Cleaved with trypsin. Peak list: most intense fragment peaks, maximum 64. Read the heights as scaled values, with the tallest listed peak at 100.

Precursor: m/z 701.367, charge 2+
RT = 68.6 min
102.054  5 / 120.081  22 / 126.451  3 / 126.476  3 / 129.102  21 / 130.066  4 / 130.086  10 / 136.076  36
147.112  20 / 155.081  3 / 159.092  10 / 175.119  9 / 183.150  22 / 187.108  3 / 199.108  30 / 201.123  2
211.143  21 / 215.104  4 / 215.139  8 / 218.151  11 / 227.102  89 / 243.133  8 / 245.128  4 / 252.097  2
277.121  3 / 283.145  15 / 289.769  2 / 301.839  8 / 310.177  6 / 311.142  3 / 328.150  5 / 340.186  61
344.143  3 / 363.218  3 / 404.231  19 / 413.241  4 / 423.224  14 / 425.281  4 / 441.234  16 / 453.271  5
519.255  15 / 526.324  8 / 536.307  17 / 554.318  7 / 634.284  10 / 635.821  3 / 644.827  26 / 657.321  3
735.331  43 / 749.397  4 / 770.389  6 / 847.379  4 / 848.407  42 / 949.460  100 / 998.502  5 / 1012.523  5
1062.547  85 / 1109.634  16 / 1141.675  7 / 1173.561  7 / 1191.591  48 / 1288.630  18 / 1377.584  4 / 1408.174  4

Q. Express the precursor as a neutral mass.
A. 1400.719 Da. Working: subtract the proton mass 1.00728 from the m/z, then multiply by 2.

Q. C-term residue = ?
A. That is lysine (K).

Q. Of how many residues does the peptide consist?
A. Its length is 12 residues.

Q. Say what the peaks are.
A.
102.054,immonium E
129.102,y1-H2O
130.086,y1-NH3
147.112,y1
159.092,immonium W
183.150,a2
199.108,internal PE-CO
201.123,y2-NH3
211.143,b2
215.139,internal LT
218.151,y2
227.102,internal PE
243.133,internal EL
340.186,b3
404.231,y3
441.234,internal PELT
453.271,b4
519.255,y4
526.324,a5
536.307,b5-H2O
554.318,b5
634.284,y5
635.821,y11-H2O++
644.827,y11++
735.331,y6
848.407,y7
949.460,y8
998.502,b9
1062.547,y9
1191.591,y10
1288.630,y11

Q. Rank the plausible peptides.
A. IPELTLTDDWAK (prob. 0.99)

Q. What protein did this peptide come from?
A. MHD domain-containing protein (SMACR_08954, A0A8S8ZF11), residues 780 to 791.

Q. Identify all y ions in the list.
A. y1, y2, y3, y4, y5, y6, y7, y8, y9, y10 and y11.